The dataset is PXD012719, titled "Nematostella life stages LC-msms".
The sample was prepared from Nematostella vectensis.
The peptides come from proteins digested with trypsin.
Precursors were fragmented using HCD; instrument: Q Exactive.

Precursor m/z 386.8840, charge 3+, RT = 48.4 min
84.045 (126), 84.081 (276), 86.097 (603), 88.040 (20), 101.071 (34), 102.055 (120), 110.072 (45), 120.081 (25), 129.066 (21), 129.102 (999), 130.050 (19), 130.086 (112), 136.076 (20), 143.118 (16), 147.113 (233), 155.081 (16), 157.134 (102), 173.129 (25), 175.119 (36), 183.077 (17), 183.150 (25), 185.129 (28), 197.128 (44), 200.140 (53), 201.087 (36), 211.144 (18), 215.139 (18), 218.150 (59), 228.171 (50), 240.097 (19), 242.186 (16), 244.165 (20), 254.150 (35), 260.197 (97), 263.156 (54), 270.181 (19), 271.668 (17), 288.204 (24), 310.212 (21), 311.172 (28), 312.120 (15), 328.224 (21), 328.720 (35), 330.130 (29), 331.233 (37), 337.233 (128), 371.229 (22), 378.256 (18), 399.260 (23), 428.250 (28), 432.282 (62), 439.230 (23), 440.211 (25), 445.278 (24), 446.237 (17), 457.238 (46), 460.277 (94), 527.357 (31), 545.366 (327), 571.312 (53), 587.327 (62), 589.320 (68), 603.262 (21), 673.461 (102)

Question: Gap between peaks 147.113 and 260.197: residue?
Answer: Measured gap 113.084 versus residue mass 113.084: a match to leucine or isoleucine (L/I).

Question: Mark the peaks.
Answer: 147.113 y(1), 260.197 y(2), 460.277 y(4), 589.320 y(5), 200.140 b(2), 457.238 b(4), 129.102 y(1)-H2O, 130.086 y(1)-NH3, 242.186 y(2)-H2O, 371.229 y(3)-H2O, 571.312 y(5)-H2O, 311.172 b(3)-H2O, 439.230 b(4)-H2O, 440.211 b(4)-NH3, 312.120 int(EAE-H2O), 330.130 int(EAE), 84.045 imm. E-H2O, 84.081 imm. K-NH3, 86.097 imm. L/I, 101.071 imm. Q, 102.055 imm. E

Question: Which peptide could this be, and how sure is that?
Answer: AKEQIEAEIK
Confidence in the match: near certain

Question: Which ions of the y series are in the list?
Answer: y1, y2, y4 and y5.